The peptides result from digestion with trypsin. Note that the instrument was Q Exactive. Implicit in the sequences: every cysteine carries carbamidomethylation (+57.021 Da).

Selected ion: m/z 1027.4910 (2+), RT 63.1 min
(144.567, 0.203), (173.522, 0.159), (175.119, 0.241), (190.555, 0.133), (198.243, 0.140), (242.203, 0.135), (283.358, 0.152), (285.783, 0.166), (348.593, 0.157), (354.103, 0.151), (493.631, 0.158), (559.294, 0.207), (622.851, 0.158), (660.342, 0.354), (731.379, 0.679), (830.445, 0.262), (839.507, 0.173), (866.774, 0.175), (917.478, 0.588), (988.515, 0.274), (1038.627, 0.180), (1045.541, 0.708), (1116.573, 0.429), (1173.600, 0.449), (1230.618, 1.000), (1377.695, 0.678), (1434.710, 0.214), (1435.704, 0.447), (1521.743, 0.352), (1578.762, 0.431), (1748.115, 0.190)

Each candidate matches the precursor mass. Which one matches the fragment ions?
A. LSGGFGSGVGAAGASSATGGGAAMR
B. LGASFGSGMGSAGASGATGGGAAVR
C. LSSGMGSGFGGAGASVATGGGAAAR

C, namely LSSGMGSGFGGAGASVATGGGAAAR. Matched b and y ions by option: 2 for A, 1 for B and 15 for C.

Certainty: secure, 99%
Ions assigned: y1 175.119 | y7 559.294 | y8 660.342 | y9 731.379 | y10 830.445 | y11 917.478 | y12 988.515 | y13 1045.541 | y14 1116.573 | y15 1173.600 | y16 1230.618 | y17 1377.695 | y18 1434.710 | y19 1521.743 | y20 1578.762